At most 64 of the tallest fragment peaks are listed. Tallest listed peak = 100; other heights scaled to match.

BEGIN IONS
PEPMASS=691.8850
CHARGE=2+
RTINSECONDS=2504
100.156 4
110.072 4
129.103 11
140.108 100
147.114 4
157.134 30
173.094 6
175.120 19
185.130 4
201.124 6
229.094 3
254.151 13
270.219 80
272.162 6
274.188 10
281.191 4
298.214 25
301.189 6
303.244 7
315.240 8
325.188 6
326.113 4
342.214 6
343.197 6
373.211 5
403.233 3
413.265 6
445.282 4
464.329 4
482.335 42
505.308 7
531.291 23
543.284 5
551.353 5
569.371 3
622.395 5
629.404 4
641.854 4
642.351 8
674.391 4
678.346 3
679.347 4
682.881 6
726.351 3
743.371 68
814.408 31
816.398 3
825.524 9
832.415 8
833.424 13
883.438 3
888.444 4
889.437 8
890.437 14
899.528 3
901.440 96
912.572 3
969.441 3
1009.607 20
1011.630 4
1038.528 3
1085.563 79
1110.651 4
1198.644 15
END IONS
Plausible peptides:
1. K[Propionyl]LK[Propionyl]SAPDQEVR, probability 90%
Formula: C60H103N17O20
Mass error: -0.8 ppm
Matched intensity: 65%
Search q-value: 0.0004
Protein: ADP-ribosylation factor-like protein 3 (ARL3, P36405)
Location: 9-19
Taxon: Homo sapiens
Measured neutral mass: 1381.755 Da
Annotated peaks: 157.13 [a1], 175.12 [y1], 254.15 [int. K[Propionyl]S-H2O], 270.22 [a2], 272.16 [int. K[Propionyl]S], 274.19 [y2], 281.19 [b2-NH3], 298.21 [b2], 325.19 [int. K[Propionyl]SA-H2O], 343.20 [int. K[Propionyl]SA], 403.23 [y3], 464.33 [b3-H2O], 482.34 [b3], 531.29 [y4], 543.28 [y9(2+)], 551.35 [b4-H2O], 569.37 [b4], 622.40 [b5-H2O], 682.88 [precursor-H2O(2+)], 726.35 [y6-NH3], 743.37 [y6], 814.41 [y7], 883.44 [y8-H2O], 901.44 [y8], 1085.56 [y9], 1198.64 [y10]

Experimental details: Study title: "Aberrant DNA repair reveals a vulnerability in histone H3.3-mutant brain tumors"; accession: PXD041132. Material from Homo sapiens was analysed. The digesting enzyme was trypsin. Setup: Q Exactive HF, HCD.